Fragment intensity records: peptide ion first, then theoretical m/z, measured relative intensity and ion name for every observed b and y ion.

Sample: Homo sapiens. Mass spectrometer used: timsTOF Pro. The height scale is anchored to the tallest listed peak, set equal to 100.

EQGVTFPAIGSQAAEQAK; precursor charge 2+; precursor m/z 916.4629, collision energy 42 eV
515.246   65.2 b(5)
546.288   56.2 y(5)
617.325   75.9 y(6)
662.314   50.9 b(6)
832.416   26.8 y(8)
889.437   100.0 y(9)
1002.521   56.2 y(10)
1073.559   39.3 y(11)
1170.611   53.6 y(12)
1317.680   42.0 y(13)
1418.727   51.8 y(14)

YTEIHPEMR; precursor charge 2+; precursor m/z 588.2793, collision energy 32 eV
265.118   22.3 b(2)
306.159   32.3 y(2)
394.161   53.4 b(3)
507.245   37.5 b(4)
532.255   100.0 y(4)
644.304   27.3 b(5)
669.314   28.6 y(5)
782.398   27.5 y(6)
911.440   25.7 y(7)
1012.488   23.4 y(8)

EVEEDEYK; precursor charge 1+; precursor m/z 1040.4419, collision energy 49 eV
310.176   58.1 y(2)
439.219   55.1 y(3)
554.246   40.4 y(4)
602.230   32.3 b(5)
683.288   100.0 y(5)
731.273   61.8 b(6)
812.331   66.9 y(6)